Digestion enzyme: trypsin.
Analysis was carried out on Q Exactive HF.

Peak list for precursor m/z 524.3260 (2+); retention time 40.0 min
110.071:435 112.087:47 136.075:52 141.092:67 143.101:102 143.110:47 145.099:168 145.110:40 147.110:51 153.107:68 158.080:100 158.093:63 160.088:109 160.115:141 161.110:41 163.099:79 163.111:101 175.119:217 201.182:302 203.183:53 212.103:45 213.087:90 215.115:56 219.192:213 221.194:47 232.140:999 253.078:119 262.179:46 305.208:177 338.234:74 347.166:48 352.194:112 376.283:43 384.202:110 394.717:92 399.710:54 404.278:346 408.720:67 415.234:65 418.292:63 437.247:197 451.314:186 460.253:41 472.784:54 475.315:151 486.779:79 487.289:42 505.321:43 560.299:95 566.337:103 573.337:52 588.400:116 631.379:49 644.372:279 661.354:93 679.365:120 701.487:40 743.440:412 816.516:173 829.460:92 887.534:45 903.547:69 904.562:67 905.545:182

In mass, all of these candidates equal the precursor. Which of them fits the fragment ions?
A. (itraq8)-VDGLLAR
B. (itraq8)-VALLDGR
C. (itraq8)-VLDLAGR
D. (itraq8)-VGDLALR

The answer is (itraq8)-VALLDGR, option B.

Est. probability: 99%
Assignments: 112.087: imm(R-NH3) | 158.093: y1-NH3 | 175.119: y1 | 215.115: y2-NH3 | 232.140: y2 | 347.166: y3 | 376.283: a1 | 404.278: b1 | 460.253: y4 | 475.315: b2 | 573.337: y5 | 588.400: b3 | 644.372: y6 | 701.487: b4 | 816.516: b5